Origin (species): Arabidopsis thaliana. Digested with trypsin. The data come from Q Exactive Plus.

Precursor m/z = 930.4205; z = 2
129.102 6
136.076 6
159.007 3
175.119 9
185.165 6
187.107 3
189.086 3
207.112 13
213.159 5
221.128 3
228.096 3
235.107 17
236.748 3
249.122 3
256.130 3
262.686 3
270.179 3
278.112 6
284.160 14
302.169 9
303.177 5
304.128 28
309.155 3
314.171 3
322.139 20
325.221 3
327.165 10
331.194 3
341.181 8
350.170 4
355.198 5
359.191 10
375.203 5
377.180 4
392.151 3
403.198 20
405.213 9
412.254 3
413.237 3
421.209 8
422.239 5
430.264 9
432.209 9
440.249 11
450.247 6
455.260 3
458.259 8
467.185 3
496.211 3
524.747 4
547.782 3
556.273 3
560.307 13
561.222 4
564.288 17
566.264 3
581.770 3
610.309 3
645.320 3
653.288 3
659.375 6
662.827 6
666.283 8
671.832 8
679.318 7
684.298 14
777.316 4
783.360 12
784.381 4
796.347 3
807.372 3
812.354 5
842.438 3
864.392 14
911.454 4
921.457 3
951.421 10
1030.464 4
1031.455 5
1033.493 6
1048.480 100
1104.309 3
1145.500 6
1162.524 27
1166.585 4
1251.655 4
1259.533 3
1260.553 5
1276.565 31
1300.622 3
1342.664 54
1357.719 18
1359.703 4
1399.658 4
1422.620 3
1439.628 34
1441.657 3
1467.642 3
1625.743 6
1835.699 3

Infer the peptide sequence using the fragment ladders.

Converting the precursor at m/z 930.4205 (2+) to neutral mass gives 1858.826 Da.

y series, C-terminal end first, starting from the mass of water plus a proton (19.018):
y1 175.119: +156.101 = R
y2 303.177: +128.058 = Q
y3 450.247: +147.070 = F
y4 564.288: +114.041 = N
y5 679.318: +115.030 = D
y6 807.372: +128.054 = Q
y7 864.392: +57.020 = G
y8 951.421: +87.029 = S
y9 1048.480: +97.059 = P
y10 1162.524: +114.044 = N
y11 1276.565: +114.041 = N
y12 1439.628: +163.063 = Y
y14 1625.743: +186.115 = a gap, perhaps S + V
Spacing between the final y ion and MH+: 234.09 = a gap, perhaps A + Y, or F + S

b series (read from the N-terminus; start 1.007, a proton):
b2 235.107: +234.100 = a gap, perhaps A + Y, or F + S, or H + P
b3 322.139: +87.032 = S
b4 421.209: +99.070 = V
b ion 812.354: +391.145 = a gap of unknown composition

So far the sequence reads [gap 234.100]SVYNNPSGQDNFQR, with masses in place of the unread parts.

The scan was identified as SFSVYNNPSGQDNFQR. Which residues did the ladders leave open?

The gap of 234.100 is SF, calculated 234.100.
Peptide mass: 1858.823 Da (calculated).

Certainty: confident, 99%
Assigned peaks:
y9 1048.480
y12 1439.628
y11 1276.565
b3-H2O 304.128
y10 1162.524
b3 322.139
b4-H2O 403.198
b2 235.107
y4 564.288
y7 864.392
a2 207.112
y8 951.421
y1 175.119
b4 421.209
y5 679.318
immonium Y 136.076
int YN 278.112
y3 450.247
y14 1625.743
y10-NH3 1145.500
y2 303.177
y9-NH3 1031.455
b7 812.354
y9-H2O 1030.464
int SVY 350.170
y9²⁺ 524.747
int VYN 377.180
y11-NH3 1259.533
y10²⁺ 581.770
y12-NH3 1422.620
b5-H2O 566.264
y6 807.372
int SV 187.107